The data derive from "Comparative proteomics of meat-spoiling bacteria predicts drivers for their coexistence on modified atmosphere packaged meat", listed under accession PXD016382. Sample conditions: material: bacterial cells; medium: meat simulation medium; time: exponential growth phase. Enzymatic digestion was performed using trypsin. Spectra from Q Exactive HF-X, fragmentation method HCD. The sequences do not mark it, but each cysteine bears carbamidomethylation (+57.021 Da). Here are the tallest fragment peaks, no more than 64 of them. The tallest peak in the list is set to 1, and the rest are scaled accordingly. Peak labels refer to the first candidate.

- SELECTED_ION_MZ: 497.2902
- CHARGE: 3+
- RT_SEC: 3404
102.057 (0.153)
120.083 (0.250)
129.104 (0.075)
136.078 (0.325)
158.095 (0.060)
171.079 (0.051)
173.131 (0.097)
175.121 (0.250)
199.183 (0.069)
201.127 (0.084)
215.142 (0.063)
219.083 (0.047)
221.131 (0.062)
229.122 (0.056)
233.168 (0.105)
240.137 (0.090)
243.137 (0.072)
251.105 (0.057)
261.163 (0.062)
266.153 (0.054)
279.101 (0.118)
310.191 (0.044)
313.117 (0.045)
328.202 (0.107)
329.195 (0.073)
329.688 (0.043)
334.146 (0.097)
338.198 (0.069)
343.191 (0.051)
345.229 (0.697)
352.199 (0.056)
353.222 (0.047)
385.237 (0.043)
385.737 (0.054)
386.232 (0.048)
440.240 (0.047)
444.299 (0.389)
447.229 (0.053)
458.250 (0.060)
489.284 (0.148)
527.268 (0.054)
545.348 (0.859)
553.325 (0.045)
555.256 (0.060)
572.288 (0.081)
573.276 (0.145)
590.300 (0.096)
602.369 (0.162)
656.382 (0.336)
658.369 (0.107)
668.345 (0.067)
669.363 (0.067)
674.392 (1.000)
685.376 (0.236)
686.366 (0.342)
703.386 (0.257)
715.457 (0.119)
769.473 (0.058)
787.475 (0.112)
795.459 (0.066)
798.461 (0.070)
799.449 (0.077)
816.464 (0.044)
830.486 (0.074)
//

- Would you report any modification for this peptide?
  Negative.

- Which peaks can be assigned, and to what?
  {"y1 +R": 175.12, "y3 +GL": 345.23, "y4 +V": 444.30, "y5 +T": 545.35, "y6 +E": 674.39, "y7 +L": 787.48, "b3 +QKA": 328.20, "b5 +FD": 590.30, "b6 +L": 703.39, "b6^2": 352.20, "b7 +L": 816.46, "b12^2": 658.37, "y1-NH3": 158.10, "y6-H2O": 656.38, "y7-H2O": 769.47, "y7-H2O^2": 385.24, "b2-NH3": 240.14, "b3-H2O": 310.19, "b4-NH3": 458.25, "b5-H2O": 572.29, "b5-NH3": 573.28, "b6-H2O": 685.38, "b6-NH3": 686.37, "b6-H2O^2": 343.19, "b7-H2O": 798.46, "b7-NH3": 799.45, "int TV-CO": 173.13, "int TV": 201.13, "int LE-CO": 215.14, "int DL": 229.12, "int LE": 243.14, "int AFD": 334.15, "int AFDL": 447.23, "imm(E)": 102.06, "imm(F)": 120.08}

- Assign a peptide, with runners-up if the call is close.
  QKAFDLLETVGLR
Conf.: very strong

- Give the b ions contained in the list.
  b3, b5, b6, b7 and b12.

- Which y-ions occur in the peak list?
  y1, y3, y4, y5, y6 and y7.

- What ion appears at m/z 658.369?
  Ion: b12^2. m/z: 658.369. Corresponds to the first 12 residues (QKAFDLLETVGL), charge 2+.

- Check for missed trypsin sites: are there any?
  1 skipped, after K2.